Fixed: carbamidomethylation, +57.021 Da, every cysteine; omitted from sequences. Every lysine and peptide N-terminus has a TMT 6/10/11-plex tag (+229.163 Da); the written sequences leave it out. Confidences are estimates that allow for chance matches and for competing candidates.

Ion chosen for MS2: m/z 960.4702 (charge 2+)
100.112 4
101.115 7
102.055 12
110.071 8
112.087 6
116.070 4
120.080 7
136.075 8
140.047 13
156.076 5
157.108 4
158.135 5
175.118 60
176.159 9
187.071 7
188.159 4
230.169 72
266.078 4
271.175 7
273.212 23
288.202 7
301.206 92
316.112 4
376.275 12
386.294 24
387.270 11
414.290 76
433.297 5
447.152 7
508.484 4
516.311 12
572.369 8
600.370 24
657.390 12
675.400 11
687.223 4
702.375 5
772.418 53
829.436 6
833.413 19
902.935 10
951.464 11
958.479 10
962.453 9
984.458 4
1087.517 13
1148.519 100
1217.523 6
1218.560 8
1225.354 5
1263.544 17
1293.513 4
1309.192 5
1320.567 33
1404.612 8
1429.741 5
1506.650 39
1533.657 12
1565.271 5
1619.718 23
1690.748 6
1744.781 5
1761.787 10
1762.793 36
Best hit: AIWGDGEEMGEEVLR (0.99)
Formula: C80[13C]4H131N20[15N]O28S
Share of listed intensity explained: 79%
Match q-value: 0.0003
Observed mass: 1918.926 Da
Assigned peaks: {"102.055": "Imm-E", "112.087": "Imm-R-NH3", "157.108": "y1-H2O", "175.118": "y1", "187.071": "internal GE", "230.169": "intact tag", "271.175": "y2-NH3", "273.212": "a1", "288.202": "y2", "301.206": "b1", "316.112": "internal GEE", "386.294": "a2", "387.270": "y3", "414.290": "b2", "447.152": "internal GEEM", "516.311": "y4", "572.369": "a3", "600.370": "b3", "657.390": "b4", "702.375": "y6", "772.418": "b5", "829.436": "b6", "833.413": "y7", "951.464": "parent-H2O++", "958.479": "b7", "962.453": "y8", "1087.517": "b8", "1148.519": "y10", "1218.560": "b9", "1263.544": "y11", "1320.567": "y12", "1404.612": "b11", "1506.650": "y13", "1533.657": "b12", "1619.718": "y14"}

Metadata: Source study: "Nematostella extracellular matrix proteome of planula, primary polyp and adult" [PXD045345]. Taxon: Nematostella vectensis. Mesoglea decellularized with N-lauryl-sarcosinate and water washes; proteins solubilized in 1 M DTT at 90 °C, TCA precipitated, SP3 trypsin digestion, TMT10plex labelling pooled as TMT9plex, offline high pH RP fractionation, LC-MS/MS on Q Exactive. Sample conditions: material: decellularized mesoglea (extracellular matrix). The peptides result from digestion with trypsin. MS/MS acquired on Q Exactive.